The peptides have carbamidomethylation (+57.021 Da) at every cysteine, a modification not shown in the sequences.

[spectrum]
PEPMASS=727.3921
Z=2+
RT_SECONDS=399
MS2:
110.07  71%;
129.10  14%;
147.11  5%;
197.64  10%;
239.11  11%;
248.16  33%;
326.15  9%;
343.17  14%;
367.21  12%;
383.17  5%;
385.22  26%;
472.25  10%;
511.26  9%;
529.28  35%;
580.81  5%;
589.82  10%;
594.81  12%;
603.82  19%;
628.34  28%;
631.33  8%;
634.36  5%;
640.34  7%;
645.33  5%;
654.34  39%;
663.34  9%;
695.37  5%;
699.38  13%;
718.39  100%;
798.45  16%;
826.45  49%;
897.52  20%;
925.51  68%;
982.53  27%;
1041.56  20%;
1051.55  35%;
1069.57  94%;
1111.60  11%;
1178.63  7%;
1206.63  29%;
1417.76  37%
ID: GERGEVVVVGSHTK
How sure: 0.99
Mods: none; Elemental formula: C61H104N20O21; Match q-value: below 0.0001; From protein: Thioesterase domain-containing protein (SMACR_03916, A0A8S8ZW03); Precursor neutral mass: 1452.770 Da; Residues the ladder does not order: G1-E2, G4-V8
Assignments: immonium H = 110.07; y1-H2O = 129.10; y1 = 147.11; int(HT) = 239.11; y2 = 248.16; b3-NH3 = 326.15; b3 = 343.17; y3-H2O = 367.21; b4-NH3 = 383.17; y3 = 385.22; y4 = 472.25; y5-H2O = 511.26; y5 = 529.28; b12-H2O²⁺ = 594.81; b12²⁺ = 603.82; y6 = 628.34; y12²⁺ = 634.36; b13-H2O²⁺ = 645.33; b13²⁺ = 654.34; prec-H2O²⁺ = 718.39; a8 = 798.45; b8 = 826.45; a9 = 897.52; b9 = 925.51; b10 = 982.53; a11 = 1041.56; b11-H2O = 1051.55; b11 = 1069.57; y11 = 1111.60; a12 = 1178.63; b12 = 1206.63

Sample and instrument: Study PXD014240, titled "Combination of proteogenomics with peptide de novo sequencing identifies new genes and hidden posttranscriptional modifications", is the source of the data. Derived from Sordaria macrospora. Conditions of this sample: strain: R19027 (wild type); genotype: wild type; genome: PRJNA391581; material: mycelium; time: 7 days; medium: BMM liquid medium; method: trypsin digestion, pH 8. The digesting enzyme was trypsin.